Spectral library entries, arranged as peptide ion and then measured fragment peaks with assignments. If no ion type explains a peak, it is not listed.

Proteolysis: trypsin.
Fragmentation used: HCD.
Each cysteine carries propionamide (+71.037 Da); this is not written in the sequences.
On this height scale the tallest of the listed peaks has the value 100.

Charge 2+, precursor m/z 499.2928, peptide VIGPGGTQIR
<pre>
[70.066, 31%] = imm. P
[72.081, 40%] = imm. V
[86.097, 80%] = imm. L/I
[127.087, 34%] = internal GP-CO
[155.081, 20%] = internal GP
[175.119, 10%] = y1
[185.165, 100%] = a2
[212.102, 4%] = internal GPG
[213.159, 18%] = b2
[269.125, 3%] = internal GPGG
[270.181, 8%] = b3
[288.203, 2%] = y2
[364.706, 10%] = y7^2
[416.261, 2%] = y3
[517.310, 4%] = y4
[574.330, 11%] = y5
[613.337, 3%] = y6-H2O
[631.350, 41%] = y6
[728.404, 11%] = y7
[768.397, 5%] = y8-NH3
[785.425, 62%] = y8
</pre>
How sure: high

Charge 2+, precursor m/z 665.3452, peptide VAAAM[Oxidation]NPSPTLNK
<pre>
[129.102, 29%] = y1-H2O
[130.086, 11%] = y1-NH3
[143.081, 7%] = internal AA
[143.118, 32%] = a2
[147.113, 14%] = y1
[171.113, 63%] = b2
[197.128, 9%] = internal TL-H2O
[212.102, 5%] = internal NP
[214.118, 11%] = internal AAA
[215.138, 6%] = internal TL
[219.079, 14%] = internal AM[Oxidation]
[242.149, 50%] = b3
[244.130, 8%] = y2-NH3
[261.156, 37%] = y2
[262.085, 16%] = internal M[Oxidation]N
[285.191, 7%] = a4
[290.116, 12%] = internal AAM[Oxidation]
[313.187, 14%] = b4
[333.121, 12%] = internal AM[Oxidation]N
[361.153, 14%] = internal AAAM[Oxidation]
[374.239, 10%] = y3
[396.224, 9%] = b5-CH4SO
[475.287, 6%] = y4
[557.237, 9%] = b6-NH3
[574.260, 6%] = b6
[659.373, 13%] = y6
[738.416, 8%] = y7-H2O
[756.424, 100%] = y7
[853.445, 5%] = y8-NH3
[870.468, 51%] = y8
[953.500, 12%] = y9-CH4SO
[1017.501, 22%] = y9
[1088.540, 11%] = y10
[1159.569, 11%] = y11
</pre>
How sure: high

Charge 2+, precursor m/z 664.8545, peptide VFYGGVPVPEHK
<pre>
[102.055, 13%] = imm. E
[110.071, 15%] = imm. H
[120.081, 95%] = imm. F
[129.102, 70%] = y1-H2O
[130.086, 15%] = y1-NH3
[136.076, 64%] = imm. Y
[147.113, 32%] = y1
[219.149, 80%] = a2
[247.144, 47%] = b2
[278.113, 23%] = internal YGG
[284.172, 24%] = y2
[377.182, 15%] = internal YGGV
[403.233, 29%] = y7^2
[492.256, 13%] = y4-H2O
[496.258, 16%] = a5
[510.267, 100%] = y4
[524.249, 12%] = b5
[706.387, 93%] = y6
[919.500, 30%] = y9
[1082.568, 27%] = y10
</pre>
How sure: high